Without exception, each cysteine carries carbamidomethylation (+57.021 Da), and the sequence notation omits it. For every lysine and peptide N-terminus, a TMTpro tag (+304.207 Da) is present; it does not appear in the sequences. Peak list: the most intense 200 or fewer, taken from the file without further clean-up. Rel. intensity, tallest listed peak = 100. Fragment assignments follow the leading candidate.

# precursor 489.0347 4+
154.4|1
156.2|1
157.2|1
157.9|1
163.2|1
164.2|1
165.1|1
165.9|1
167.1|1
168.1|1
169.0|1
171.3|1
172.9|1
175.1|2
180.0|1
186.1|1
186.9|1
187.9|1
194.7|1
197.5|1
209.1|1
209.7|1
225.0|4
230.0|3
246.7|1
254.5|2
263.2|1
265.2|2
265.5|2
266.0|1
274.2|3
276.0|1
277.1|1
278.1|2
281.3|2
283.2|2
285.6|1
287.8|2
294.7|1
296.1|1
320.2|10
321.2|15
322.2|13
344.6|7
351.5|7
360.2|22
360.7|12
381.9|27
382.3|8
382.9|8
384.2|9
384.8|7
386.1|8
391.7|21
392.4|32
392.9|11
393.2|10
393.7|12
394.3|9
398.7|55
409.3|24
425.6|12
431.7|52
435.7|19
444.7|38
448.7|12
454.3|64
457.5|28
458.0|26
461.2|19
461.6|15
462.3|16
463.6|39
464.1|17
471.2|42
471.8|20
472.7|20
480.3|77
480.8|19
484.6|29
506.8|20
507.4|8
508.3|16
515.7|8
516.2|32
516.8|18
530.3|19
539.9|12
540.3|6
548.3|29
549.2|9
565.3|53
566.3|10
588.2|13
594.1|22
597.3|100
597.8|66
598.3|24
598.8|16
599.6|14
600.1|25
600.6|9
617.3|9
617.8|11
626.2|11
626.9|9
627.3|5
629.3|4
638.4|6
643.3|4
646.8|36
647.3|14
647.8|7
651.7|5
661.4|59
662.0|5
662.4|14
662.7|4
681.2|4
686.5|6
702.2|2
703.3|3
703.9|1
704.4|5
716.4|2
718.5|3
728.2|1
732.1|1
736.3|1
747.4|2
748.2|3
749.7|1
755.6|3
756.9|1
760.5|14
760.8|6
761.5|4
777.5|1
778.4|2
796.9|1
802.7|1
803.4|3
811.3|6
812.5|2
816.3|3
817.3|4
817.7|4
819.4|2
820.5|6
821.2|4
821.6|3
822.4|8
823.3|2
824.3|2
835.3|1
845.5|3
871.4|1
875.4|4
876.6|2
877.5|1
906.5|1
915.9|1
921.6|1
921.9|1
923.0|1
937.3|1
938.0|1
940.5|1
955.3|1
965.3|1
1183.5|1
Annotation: 508.3 [y2+ +GK], 565.3 [y3+ +G], 283.2 [y3++], 435.7 [y6++ +PAH], 471.2 [y7++ +A], 539.9 [y8++ +H], 597.3 [y9++ +N(+0.98)], 398.7 [y9+++], 646.8 [y10++ +V], 431.7 [y10+++], 703.3 [y11++ +I], 461.2 [b2+ +GV], 548.3 [b3+ +S], 661.4 [b4+ +I], 760.5 [b5+ +V], 875.4 [b6+ +N(+0.98)], 506.8 [b7++ +H], 626.2 [b10++ +APA], 463.6 [b11+++ +H], 530.3 [b3-H2O+], 643.3 [b4-H2O+], 484.6 [p-H2O++++], 549.2 [b3+ 13C], 566.3 [y3+ 13C], 876.6 [b6+ 13C]
Best candidate: GVSIVN(+0.98)HAPAHGGK (almost certain, 98%)
Elemental formula: C74[13C]14H143N21[15N]4O24 | Calculated monoisotopic mass: 1952.1089 Da | Protein match: Cytochrome (KY5_6931, A0A291QJP6) | Protein's organism: Streptomyces formicae | Observed mass: 1952.110 Da | Order not fixed by the main ion series: G1-V2, P9-A10, G13-K14

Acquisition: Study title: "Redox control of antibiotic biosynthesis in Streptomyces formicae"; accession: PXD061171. The sample analysed here came from Streptomyces formicae. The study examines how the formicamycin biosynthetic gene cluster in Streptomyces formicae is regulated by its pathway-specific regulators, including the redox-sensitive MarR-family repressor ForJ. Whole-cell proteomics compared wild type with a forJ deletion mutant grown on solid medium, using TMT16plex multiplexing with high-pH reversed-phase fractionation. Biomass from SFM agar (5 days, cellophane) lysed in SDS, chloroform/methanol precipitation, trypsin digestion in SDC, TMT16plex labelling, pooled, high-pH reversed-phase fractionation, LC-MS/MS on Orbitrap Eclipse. Conditions of this sample: material: whole-cell biomass; medium: SFM agar; time: 5 days growth. Protease: trypsin. MS/MS on Orbitrap Eclipse, fragmentation by CID. Low-resolution MS/MS; allow 0.5 m/z on fragment masses.